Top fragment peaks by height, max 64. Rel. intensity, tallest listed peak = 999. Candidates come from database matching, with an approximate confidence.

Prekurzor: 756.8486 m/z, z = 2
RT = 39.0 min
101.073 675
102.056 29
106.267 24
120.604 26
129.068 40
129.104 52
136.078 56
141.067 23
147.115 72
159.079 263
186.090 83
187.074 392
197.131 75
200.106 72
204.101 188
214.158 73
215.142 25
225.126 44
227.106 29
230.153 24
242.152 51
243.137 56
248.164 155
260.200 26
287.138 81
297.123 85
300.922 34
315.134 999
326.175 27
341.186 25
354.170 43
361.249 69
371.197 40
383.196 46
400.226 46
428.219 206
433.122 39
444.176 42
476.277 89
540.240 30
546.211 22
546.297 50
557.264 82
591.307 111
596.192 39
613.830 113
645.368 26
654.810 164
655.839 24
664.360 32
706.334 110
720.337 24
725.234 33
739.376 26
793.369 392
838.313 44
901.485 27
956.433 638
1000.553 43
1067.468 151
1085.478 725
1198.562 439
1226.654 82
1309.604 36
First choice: DAQIEYSDDDITK
Probability correct: 99%
Modified residues: none
Formula: C63H97N15O28
Calculated mass: 1511.6627 Da
Mass error: +13.1 ppm
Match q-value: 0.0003
Measured neutral mass: 1511.683 Da
Residues whose order the peaks leave open: D1-A2
What each peak is: imm. Q = 101.07; imm. E = 102.06; y1-H2O = 129.10; imm. Y = 136.08; y1 = 147.12; a2 = 159.08; b2 = 187.07; int IT-H2O = 197.13; int AQ = 200.11; int QI-CO = 214.16; int IT = 215.14; int IE-H2O = 225.13; y2-H2O = 230.15; int QI = 242.15; int IE = 243.14; y2 = 248.16; a3 = 287.14; b3-H2O = 297.12; b3 = 315.13; y3 = 361.25; int QIE = 371.20; a4 = 400.23; b4 = 428.22; y4 = 476.28; b5-NH3 = 540.24; b5 = 557.26; y5 = 591.31; y11-H2O^2+ = 654.81; y6 = 706.33; y7 = 793.37; y8 = 956.43; y9-H2O = 1067.47; y9 = 1085.48; y10 = 1198.56; y11-NH3 = 1309.60
Probably mixed in: ANTPEVQQVGNDLK, charge 2, m/z 756.90; its peaks: b2 = 186.09; y2 = 260.20; y5 = 546.30; y6 = 645.37; y8 = 901.49; y9 = 1000.55; y11 = 1226.65

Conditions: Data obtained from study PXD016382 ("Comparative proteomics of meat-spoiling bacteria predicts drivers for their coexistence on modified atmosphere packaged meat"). Peptides were generated by digestion with trypsin. These are HCD spectra acquired on Q Exactive HF-X.